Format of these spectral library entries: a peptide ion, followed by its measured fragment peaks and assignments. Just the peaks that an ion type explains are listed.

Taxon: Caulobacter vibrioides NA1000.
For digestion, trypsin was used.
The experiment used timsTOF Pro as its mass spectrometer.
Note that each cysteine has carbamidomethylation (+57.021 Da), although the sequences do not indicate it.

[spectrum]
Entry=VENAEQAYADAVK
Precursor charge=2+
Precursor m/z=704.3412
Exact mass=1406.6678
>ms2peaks
229.116 , 2573 <b2>; 317.218 , 970 <y3>; 343.160 , 3076 <b3>;
386.201 , 905 <a4>; 414.199 , 1362 <b4>; 503.289 , 1859 <y5>;
533.266 , 569 <y10 2+>; 543.235 , 2259 <b5>; 590.285 , 2468 <y11 2+>;
654.274 , 1017 <b6-NH3>; 666.344 , 7402 <y6>; 671.300 , 1218 <b6>;
725.309 , 817 <b7-NH3>; 737.379 , 3398 <y7>; 742.340 , 1450 <b7>;
848.414 , 2027 <y8-NH3>; 865.442 , 9999 <y8>; 888.380 , 1098 <b8-NH3>;
977.466 , 593 <y9-NH3>; 994.484 , 5551 <y9>; 1065.520 , 7065 <y10>;
1162.495 , 521 <b11>; 1179.564 , 1643 <y11>; 1180.568 , 1682 <y11 isotope>;
1308.601 , 1402 <y12>
How sure: 99%

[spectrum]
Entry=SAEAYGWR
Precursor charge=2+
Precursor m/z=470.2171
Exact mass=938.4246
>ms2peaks
272.123 , 649 <int(AEA)>; 318.146 , 981 <y5-NH3 2+>; 418.218 , 3274 <y3>;
581.284 , 5069 <y4>; 652.319 , 9999 <y5>; 781.354 , 6353 <y6>;
852.398 , 950 <y7>
How sure: 99%

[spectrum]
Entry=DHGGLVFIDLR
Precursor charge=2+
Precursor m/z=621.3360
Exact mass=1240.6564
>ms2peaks
225.098 , 302 <a2>; 253.092 , 458 <b2>; 288.201 , 2788 <y2>;
292.101 , 367 <b3-H2O>; 310.109 , 432 <b3>; 367.137 , 574 <b4>;
386.196 , 352 <y3-NH3>; 462.211 , 178 <b5-H2O>; 480.225 , 814 <b5>;
516.308 , 193 <y4>; 561.284 , 185 <b6-H2O>; 563.818 , 738 <y10 2+>;
579.290 , 1061 <b6>; 612.329 , 432 <precursor-H2O 2+>; 612.825 , 614 <precursor-NH3 2+>;
663.379 , 2126 <y5>; 726.353 , 665 <b7>; 762.447 , 1792 <y6>;
875.536 , 556 <y7>; 932.554 , 1319 <y8>; 954.466 , 1257 <b9>;
989.577 , 1461 <y9>; 1241.665 , 9999 <precursor>
How sure: 99%